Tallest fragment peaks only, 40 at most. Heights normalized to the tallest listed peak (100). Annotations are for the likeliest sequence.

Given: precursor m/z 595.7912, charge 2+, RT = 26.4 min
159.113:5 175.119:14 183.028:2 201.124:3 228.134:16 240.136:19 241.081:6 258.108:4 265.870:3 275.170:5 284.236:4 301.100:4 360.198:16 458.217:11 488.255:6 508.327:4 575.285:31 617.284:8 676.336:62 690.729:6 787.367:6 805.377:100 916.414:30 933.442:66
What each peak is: 175.119 is y1 | 360.198 is y3 | 488.255 is y4 | 575.285 is y5 | 676.336 is y6 | 805.377 is y7 | 933.442 is y8 | 787.367 is y7-H2O | 916.414 is y8-NH3 | 458.217 is y8-H2O^2 | 240.136 is b3-H2O | 228.134 is internal VQ | 258.108 is internal QE
Leading candidate: ASVQETSQGQR [confident]
Mods: none | Elemental formula: C46H79N17O20 | Mass error: -0.7 ppm | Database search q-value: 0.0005

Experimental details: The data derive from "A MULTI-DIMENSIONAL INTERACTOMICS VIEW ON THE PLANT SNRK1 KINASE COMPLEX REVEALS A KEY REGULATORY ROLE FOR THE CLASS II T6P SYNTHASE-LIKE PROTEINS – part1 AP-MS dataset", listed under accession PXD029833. The biological material was derived from Arabidopsis thaliana. Proteins were digested with trypsin.